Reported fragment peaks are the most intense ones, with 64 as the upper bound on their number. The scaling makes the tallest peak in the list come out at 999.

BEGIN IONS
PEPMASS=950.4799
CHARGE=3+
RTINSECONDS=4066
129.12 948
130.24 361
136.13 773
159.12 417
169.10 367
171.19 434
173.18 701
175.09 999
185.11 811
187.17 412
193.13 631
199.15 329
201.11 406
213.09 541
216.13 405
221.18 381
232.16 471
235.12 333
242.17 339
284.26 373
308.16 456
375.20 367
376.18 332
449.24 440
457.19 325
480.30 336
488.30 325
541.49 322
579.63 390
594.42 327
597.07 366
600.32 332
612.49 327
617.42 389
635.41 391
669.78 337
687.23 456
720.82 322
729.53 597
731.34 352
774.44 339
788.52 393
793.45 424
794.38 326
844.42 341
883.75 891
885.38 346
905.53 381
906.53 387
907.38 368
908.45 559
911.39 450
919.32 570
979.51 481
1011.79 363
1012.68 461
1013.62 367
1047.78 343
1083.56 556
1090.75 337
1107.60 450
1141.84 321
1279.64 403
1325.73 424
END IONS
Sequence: IVGPPM(+15.99)HHTLTSLGLGDQADEAIAAYR
Confidence: high, 90%
Modifications: oxidation on M6
Share of listed intensity explained: 25%
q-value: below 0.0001
Source protein: Tyrosine-protein kinase PtkA (MSMEG_4308, A0R097)
Residues: 60-86
Order not fixed by the main ion series: I1-V2, G3-H8, T9-G14, G16-D17, E21-I23, A24-Y26
Matched peaks: 136.13 -> Y immonium, 175.09 -> y1, 185.11 -> a2, 213.09 -> b2, 242.17 -> a3, 480.30 -> y4, 729.53 -> b14^2+, 793.45 -> y7, 885.38 -> b8, 908.45 -> y8, 979.51 -> y9, 1107.60 -> y10, 1279.64 -> y12

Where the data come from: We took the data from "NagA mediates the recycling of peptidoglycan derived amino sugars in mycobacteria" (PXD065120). Sample origin: Mycolicibacterium smegmatis. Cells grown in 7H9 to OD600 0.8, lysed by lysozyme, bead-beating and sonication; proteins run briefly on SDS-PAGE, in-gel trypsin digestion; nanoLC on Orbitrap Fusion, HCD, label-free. The sample: material: whole cells; medium: Middlebrook 7H9; time: mid-exponential phase (OD600 0.8); genotype: nagA deletion mutant. The protein sample was treated with trypsin for digestion. Mass spectrometer: Orbitrap Fusion. Fragments were measured at unit resolution, so match them within 0.5 m/z.